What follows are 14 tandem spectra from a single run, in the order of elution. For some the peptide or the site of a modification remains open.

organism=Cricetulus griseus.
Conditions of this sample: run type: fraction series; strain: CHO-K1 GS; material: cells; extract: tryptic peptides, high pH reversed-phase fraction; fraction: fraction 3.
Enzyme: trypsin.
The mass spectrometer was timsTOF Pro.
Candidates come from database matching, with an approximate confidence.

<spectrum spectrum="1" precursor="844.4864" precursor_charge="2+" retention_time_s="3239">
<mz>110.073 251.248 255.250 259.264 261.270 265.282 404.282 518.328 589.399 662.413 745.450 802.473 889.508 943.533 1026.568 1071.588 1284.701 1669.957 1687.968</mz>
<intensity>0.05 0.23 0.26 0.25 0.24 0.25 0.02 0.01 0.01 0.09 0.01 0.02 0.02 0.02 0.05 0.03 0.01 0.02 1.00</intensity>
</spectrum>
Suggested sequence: (tmtpro)-VNVGAGSHPNK(tmtpro) [high]
Explained intensity: 52%
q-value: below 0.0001
Fragment ions: 662.413 y3, 943.533 y6, 1071.588 y8, 1284.701 y10, 404.282 b1, 518.328 b2, 745.450 b5, 802.473 b6, 889.508 b7, 1026.568 b8, 589.399 a3, 1687.968 precursor, 110.073 immonium H

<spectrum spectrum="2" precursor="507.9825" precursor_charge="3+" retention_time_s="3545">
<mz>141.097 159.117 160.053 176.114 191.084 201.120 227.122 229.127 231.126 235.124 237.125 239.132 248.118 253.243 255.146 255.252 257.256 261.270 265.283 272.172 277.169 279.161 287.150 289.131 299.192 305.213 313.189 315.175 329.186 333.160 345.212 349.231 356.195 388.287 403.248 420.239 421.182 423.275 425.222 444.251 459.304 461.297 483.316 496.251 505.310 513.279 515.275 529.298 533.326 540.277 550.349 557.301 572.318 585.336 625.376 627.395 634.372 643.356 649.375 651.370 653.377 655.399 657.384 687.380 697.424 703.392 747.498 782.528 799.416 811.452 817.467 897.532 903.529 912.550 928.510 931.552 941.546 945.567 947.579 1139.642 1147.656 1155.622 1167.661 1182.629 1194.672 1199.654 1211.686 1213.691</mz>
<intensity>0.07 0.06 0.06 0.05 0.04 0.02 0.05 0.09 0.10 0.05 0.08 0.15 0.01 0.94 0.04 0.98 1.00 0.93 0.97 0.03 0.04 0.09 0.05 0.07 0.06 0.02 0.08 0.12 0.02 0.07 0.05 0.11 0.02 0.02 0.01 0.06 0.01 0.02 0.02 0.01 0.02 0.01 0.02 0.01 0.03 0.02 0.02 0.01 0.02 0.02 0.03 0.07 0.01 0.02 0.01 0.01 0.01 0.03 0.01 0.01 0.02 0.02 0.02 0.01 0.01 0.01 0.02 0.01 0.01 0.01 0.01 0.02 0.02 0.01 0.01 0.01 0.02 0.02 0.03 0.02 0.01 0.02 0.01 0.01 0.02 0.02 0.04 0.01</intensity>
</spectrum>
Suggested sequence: (tmtpro)-DLK(tmtpro)PSTPR [high]
Explained intensity: 5%
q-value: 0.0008
Fragment ions: 272.172 y2, 557.301 y5, 279.161 y5++, 420.239 b1, 533.326 b2, 483.316 b3++, 255.146 y2-NH3, 356.195 y3-NH3, 540.277 y5-NH3, 305.213 tag ion

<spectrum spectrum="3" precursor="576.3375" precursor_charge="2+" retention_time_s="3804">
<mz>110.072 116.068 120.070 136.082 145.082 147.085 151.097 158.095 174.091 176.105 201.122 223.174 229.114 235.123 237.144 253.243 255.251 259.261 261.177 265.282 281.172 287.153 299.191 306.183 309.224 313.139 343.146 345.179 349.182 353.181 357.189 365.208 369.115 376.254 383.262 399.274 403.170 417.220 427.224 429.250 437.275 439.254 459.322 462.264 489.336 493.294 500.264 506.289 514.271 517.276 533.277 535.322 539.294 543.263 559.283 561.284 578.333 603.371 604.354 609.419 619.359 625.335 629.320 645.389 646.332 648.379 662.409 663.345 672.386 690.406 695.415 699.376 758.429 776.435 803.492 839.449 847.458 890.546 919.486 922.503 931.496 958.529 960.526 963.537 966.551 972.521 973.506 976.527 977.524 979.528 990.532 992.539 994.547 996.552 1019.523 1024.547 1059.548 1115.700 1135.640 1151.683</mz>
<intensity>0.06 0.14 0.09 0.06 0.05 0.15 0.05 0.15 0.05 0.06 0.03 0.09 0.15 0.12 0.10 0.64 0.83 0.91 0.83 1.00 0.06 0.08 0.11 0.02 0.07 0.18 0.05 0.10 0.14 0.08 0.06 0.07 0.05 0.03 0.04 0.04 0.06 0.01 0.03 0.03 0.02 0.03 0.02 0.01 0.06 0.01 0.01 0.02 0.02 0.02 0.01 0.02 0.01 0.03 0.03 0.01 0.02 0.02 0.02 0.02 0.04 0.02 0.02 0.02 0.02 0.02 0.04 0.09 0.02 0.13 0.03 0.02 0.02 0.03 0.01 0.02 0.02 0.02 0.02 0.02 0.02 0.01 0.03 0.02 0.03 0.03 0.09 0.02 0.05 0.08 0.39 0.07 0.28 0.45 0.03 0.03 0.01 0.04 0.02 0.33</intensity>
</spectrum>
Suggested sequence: (tmtpro)-ALSNLSSR [high]
Explained intensity: 7%
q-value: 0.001
Taxon: Cricetulus griseus
Fragment ions: 349.182 y3, 462.264 y4, 663.345 y6, 776.435 y7, 376.254 b1, 489.336 b2, 690.406 b4, 803.492 b5, 158.095 y1-NH3, 559.283 y5-NH3, 758.429 y7-H2O, 960.526 b7-NH3

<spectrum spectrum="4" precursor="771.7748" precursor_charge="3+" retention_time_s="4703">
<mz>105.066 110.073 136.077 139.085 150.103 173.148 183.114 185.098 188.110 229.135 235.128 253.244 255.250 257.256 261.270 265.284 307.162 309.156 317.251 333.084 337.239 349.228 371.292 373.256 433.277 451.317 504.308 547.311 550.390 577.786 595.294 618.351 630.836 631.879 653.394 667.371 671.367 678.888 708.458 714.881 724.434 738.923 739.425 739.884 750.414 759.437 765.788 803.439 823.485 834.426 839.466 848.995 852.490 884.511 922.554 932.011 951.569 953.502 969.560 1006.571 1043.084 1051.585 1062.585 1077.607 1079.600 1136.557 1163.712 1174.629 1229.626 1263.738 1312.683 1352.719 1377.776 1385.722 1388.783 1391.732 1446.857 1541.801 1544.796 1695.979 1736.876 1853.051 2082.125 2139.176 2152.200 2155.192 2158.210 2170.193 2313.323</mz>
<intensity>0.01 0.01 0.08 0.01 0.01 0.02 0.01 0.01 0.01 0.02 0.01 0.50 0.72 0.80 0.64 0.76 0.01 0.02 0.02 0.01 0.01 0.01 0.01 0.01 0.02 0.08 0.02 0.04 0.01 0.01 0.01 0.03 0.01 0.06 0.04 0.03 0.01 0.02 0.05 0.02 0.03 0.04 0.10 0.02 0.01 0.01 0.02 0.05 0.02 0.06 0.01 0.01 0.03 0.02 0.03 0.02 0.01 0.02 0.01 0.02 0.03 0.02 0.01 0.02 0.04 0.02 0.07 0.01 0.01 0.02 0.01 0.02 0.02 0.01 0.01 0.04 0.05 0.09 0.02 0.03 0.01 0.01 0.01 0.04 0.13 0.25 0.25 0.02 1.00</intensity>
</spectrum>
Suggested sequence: (tmtpro)-AGNAPK(tmtpro)DEVDSAVK(tmtpro) [high]
Explained intensity: 21%
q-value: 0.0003
Taxon: Cricetulus griseus
Fragment ions: 451.317 y1, 550.390 y2, 708.458 y4, 823.485 y5, 922.554 y6, 1051.585 y7, 1695.979 y10, 969.560 y13++, 433.277 b2, 547.311 b3, 618.351 b4, 631.879 b7++, 803.439 b10++, 932.011 b13++, 765.788 precursor-H2O+++, 2313.323 precursor

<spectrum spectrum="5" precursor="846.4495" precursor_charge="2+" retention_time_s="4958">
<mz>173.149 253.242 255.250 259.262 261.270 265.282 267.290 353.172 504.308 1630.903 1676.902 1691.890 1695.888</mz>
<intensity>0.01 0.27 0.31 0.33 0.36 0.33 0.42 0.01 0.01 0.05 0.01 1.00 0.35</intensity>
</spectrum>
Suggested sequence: (tmtpro)-AGAMTSAMSEK(tmtpro) [low]
Fragment ions: 504.308 b3, 1691.890 precursor

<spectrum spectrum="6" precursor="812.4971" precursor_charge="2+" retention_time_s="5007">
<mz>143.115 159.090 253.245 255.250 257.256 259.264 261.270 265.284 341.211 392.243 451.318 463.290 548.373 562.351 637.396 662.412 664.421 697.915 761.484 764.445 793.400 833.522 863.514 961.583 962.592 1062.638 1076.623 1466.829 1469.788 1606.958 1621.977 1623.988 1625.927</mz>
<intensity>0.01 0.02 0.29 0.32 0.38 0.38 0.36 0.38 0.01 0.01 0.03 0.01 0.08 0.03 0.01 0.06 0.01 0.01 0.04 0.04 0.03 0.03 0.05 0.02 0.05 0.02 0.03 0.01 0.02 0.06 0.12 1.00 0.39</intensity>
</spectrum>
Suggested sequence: (tmtpro)-SAVTTVVNPK(tmtpro) [high]
Explained intensity: 34%
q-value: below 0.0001
Taxon: Cricetulus griseus
Fragment ions: 451.318 y1, 548.373 y2, 662.412 y3, 761.484 y4, 961.583 y6, 1062.638 y7, 392.243 b1, 463.290 b2, 562.351 b3, 764.445 b5, 863.514 b6, 962.592 b7, 1076.623 b8, 1623.988 precursor

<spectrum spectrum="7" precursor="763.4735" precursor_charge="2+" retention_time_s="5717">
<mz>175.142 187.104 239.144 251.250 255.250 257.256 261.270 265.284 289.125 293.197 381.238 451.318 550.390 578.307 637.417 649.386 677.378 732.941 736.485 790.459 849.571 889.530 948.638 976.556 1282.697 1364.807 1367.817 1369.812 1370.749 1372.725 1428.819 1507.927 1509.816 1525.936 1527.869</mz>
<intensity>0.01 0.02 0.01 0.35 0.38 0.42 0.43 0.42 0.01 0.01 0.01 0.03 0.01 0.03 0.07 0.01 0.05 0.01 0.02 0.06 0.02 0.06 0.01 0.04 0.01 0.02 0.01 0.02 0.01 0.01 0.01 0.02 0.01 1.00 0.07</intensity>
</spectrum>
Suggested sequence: (tmtpro)-SGEVLVSVK(tmtpro) [high]
Explained intensity: 38%
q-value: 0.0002
Taxon: Cricetulus griseus
Fragment ions: 451.318 y1, 550.390 y2, 637.417 y3, 736.485 y4, 849.571 y5, 948.638 y6, 578.307 b3, 677.378 b4, 790.459 b5, 889.530 b6, 976.556 b7, 649.386 a4, 1525.936 precursor

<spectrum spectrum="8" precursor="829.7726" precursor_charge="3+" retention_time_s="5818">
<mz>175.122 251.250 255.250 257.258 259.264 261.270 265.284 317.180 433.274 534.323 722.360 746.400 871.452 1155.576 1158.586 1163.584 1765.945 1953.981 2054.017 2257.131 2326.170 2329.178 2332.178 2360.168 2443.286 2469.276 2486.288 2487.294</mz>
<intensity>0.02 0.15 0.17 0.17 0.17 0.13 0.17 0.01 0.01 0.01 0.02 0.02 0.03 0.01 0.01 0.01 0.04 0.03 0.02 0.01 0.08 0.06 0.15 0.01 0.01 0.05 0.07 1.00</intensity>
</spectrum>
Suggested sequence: (tmtpro)-QTPDLNEC(cam)AK(tmtpro)PWTYR [high]
Explained intensity: 44%
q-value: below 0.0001
Fragment ions: 175.122 y1, 722.360 y5, 871.452 y11++, 1953.981 y13, 433.274 b1, 534.323 b2, 746.400 b4, 1765.945 b10, 2487.294 precursor

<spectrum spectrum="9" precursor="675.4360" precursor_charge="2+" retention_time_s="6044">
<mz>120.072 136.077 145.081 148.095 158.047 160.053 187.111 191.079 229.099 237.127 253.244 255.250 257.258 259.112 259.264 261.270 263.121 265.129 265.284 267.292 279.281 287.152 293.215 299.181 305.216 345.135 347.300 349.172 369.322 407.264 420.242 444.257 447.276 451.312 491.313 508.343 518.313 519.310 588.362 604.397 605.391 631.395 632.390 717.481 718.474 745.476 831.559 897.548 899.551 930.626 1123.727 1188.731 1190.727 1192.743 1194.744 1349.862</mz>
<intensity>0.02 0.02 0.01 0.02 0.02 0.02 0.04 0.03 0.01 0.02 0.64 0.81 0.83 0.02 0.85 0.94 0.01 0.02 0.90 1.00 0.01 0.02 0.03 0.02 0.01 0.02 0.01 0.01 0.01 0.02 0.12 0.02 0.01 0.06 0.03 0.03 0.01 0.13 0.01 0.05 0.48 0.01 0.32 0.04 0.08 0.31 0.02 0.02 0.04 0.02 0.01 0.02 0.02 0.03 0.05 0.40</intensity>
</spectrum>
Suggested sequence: (tmtpro)-DVLIPGK(tmtpro) [very high]
Explained intensity: 25%
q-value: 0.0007
Fragment ions: 451.312 y1, 508.343 y2, 605.391 y3, 718.474 y4, 831.559 y5, 930.626 y6, 420.242 b1, 519.310 b2, 632.390 b3, 745.476 b4, 899.551 b6, 588.362 y3-NH3, 491.313 a2, 604.397 a3, 717.481 a4, 1349.862 precursor, 305.216 tag ion

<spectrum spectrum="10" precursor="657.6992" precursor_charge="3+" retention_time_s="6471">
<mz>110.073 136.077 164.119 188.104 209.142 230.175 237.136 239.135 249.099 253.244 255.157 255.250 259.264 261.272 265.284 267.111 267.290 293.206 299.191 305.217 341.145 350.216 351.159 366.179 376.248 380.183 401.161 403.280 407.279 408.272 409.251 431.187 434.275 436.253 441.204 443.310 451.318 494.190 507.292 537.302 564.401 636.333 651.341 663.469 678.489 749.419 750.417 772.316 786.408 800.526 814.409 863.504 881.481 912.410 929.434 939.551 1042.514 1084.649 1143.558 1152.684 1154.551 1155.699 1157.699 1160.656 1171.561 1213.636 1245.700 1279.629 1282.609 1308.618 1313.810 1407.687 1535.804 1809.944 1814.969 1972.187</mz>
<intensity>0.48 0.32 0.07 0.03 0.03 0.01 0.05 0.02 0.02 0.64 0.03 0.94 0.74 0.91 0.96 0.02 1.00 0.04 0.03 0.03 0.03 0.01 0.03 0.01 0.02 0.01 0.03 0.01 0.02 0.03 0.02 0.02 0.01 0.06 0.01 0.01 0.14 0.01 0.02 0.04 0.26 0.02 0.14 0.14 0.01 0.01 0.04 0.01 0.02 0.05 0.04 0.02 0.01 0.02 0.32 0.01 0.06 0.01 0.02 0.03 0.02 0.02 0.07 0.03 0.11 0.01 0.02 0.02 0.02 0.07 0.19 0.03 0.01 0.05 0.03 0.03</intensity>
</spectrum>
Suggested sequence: (tmtpro)-MTNYDIEHVIK(tmtpro) [very high]
Explained intensity: 27%
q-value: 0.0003
Fragment ions: 451.318 y1, 564.401 y2, 663.469 y3, 800.526 y4, 436.253 b1, 537.302 b2, 651.341 b3, 814.409 b4, 929.434 b5, 1042.514 b6, 1171.561 b7, 1308.618 b8, 1407.687 b9, 912.410 b5-NH3, 786.408 a4, 1143.558 a7, 350.216 int(HVI), 366.179 int(EHV), 494.190 int(TNYD), 110.073 immonium H, 136.077 immonium Y

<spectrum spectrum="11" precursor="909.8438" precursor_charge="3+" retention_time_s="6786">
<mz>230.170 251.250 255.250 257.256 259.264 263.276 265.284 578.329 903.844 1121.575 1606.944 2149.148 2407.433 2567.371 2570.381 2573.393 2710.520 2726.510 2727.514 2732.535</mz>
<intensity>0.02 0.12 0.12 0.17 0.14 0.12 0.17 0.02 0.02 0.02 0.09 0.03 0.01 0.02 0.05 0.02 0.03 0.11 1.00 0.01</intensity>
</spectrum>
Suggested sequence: (tmtpro)-C(cam)IPALDSLK(tmtpro)PSNEDQK(tmtpro) [low]
Fragment ions: 1121.575 y7, 578.329 b2, 1606.944 b9, 2149.148 b14, 903.844 precursor-H2O+++, 2727.514 precursor

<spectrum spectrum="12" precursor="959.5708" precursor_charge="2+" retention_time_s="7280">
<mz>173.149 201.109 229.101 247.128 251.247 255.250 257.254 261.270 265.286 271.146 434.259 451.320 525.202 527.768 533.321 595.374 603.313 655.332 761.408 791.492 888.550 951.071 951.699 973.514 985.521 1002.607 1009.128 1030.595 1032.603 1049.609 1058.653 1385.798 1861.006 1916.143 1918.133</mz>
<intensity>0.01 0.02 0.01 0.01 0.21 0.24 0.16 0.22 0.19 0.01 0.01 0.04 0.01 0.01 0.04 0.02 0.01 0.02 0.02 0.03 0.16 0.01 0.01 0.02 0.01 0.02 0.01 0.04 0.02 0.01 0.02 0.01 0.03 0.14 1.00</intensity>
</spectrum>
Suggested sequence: (tmtpro)-EVPMVAVPPVGSK(tmtpro) [high]
Explained intensity: 49%
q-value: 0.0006
Fragment ions: 451.320 y1, 595.374 y3, 791.492 y5, 888.550 y6, 1058.653 y8, 1385.798 y11, 434.259 b1, 533.321 b2, 761.408 b4, 1030.595 b7, 951.071 precursor-NH3++, 1918.133 precursor

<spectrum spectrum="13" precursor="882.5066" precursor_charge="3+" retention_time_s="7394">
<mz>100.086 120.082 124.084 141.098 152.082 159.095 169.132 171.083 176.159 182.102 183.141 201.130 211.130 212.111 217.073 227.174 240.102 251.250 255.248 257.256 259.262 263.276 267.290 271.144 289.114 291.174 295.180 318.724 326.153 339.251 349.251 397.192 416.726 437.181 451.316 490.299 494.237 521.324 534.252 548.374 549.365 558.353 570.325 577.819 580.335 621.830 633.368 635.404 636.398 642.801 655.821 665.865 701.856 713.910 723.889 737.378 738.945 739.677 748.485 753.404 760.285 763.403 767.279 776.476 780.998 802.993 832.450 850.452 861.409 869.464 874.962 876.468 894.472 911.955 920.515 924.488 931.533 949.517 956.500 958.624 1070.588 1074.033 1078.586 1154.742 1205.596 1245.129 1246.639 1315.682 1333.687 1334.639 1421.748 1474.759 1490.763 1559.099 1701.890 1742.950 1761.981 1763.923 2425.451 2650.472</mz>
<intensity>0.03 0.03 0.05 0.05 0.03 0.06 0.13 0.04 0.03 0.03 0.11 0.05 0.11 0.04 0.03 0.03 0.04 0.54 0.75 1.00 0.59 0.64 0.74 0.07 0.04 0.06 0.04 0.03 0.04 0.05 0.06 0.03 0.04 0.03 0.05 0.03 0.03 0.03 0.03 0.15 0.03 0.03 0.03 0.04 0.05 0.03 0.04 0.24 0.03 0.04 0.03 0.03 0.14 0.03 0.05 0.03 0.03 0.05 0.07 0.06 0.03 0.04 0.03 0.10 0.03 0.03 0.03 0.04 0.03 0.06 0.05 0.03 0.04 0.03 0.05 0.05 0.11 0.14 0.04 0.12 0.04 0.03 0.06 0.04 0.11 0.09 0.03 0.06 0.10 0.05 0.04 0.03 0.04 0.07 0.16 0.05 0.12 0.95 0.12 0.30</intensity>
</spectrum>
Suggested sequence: (tmtpro)-ELSESVQQQSAPVPLISPK(tmtpro) [high]
Explained intensity: 10%
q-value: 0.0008
Fragment ions: 451.316 y1, 548.374 y2, 635.404 y3, 748.485 y4, 958.624 y6, 1154.742 y8, 763.403 b4, 850.452 b5, 949.517 b6, 1333.687 b9, 832.450 b5-H2O, 1315.682 b9-H2O

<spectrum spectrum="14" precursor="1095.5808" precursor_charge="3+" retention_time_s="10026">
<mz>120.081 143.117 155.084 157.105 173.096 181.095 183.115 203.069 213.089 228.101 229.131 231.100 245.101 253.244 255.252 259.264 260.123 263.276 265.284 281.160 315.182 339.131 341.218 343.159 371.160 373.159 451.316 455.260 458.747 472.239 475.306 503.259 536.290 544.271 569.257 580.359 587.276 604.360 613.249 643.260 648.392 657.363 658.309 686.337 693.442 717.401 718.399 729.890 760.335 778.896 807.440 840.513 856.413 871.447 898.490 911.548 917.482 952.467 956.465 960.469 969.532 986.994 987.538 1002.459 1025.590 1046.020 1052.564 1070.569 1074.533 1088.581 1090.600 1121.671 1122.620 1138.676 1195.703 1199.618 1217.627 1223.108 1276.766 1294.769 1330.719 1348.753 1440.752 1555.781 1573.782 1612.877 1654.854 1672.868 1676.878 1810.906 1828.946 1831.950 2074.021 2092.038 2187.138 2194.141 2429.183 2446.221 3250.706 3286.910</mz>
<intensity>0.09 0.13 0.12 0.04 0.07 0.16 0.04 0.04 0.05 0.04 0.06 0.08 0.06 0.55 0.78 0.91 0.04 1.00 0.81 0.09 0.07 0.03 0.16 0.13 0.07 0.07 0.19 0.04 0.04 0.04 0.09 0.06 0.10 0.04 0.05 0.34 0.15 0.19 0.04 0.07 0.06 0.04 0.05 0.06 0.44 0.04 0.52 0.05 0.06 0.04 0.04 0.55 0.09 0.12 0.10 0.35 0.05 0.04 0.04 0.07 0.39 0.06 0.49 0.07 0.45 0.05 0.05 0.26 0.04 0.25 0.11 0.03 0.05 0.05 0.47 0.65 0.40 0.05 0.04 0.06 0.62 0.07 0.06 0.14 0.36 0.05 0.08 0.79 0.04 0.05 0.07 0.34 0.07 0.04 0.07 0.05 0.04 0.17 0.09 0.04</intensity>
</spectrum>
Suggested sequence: (tmtpro)-AVENPTATEIQDVC(cam)SAVGLNAFLEK(tmtpro) [very high]
Explained intensity: 51%
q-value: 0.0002
Taxon: Cricetulus griseus
Fragment ions: 451.316 y1, 580.359 y2, 693.442 y3, 840.513 y4, 911.548 y5, 1025.590 y6, 1138.676 y7, 1195.703 y8, 1294.769 y9, 1612.877 y12, 604.360 b3, 718.399 b4, 987.538 b7, 1088.581 b8, 1217.627 b9, 1330.719 b10, 1573.782 b12, 1672.868 b13, 1276.766 y9-H2O, 1348.753 y10-NH3, 898.490 b6-H2O, 969.532 b7-H2O, 1070.569 b8-H2O, 1199.618 b9-H2O, 1440.752 b11-H2O, 1555.781 b12-H2O, 1654.854 b13-H2O, 341.218 int(AVGL), 343.159 int(VEN), 472.239 int(TEIQ), 120.081 immonium F